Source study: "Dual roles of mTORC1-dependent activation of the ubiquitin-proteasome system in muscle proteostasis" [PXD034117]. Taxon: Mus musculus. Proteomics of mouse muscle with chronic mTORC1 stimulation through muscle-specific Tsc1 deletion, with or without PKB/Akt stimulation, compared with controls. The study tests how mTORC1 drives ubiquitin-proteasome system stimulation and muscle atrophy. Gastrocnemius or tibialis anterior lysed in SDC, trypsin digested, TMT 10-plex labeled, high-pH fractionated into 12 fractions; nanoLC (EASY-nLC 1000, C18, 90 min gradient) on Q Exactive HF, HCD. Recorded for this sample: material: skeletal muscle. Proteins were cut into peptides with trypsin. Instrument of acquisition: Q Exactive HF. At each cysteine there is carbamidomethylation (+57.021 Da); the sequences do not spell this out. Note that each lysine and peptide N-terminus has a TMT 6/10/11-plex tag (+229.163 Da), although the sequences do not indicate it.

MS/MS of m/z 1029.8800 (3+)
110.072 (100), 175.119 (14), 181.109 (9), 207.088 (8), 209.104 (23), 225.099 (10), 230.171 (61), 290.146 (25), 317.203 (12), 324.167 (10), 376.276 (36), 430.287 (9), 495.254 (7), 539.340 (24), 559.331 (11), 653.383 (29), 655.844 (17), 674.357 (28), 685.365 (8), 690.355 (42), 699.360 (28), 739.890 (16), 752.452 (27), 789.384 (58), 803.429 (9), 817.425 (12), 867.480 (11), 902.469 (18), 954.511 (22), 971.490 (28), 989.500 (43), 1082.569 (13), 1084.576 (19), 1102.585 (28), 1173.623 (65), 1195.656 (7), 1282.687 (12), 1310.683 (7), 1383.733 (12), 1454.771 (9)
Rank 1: SLEDDLSLAHSVHATSLQSDVNYK (prob. 0.99)
Mods: only the fixed ones; Theoretical neutral mass: 3086.5926 Da; Matched intensity: 93%; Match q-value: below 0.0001; From protein: Nebulin-related-anchoring protein (Nrap, Q80XB4); Location: 1078-1101; Organism: Mus musculus
Fragment matches:
m/z 376.28: y(1)
m/z 539.34: y(2)
m/z 653.38: y(3)
m/z 752.45: y(4)
m/z 867.48: y(5)
m/z 954.51: y(6)
m/z 1082.57: y(7)
m/z 1195.66: y(8)
m/z 1282.69: y(9)
m/z 1383.73: y(10)
m/z 1454.77: y(11)
m/z 317.20: b(1)
m/z 430.29: b(2)
m/z 559.33: b(3)
m/z 674.36: b(4)
m/z 789.38: b(5)
m/z 902.47: b(6)
m/z 989.50: b(7)
m/z 1102.59: b(8)
m/z 1173.62: b(9)
m/z 1310.68: b(10)
m/z 655.84: b(10)^2
m/z 699.36: b(11)^2
m/z 817.43: b(13)^2
m/z 971.49: b(7)-H2O
m/z 1084.58: b(8)-H2O
m/z 690.36: b(11)-H2O^2
m/z 739.89: b(12)-H2O^2
m/z 181.11: internal-AH-CO
m/z 207.09: internal-HS-H2O
m/z 209.10: internal-AH
m/z 225.10: internal-HS
m/z 324.17: internal-HSV
m/z 110.07: imm. H
m/z 230.17: whole tag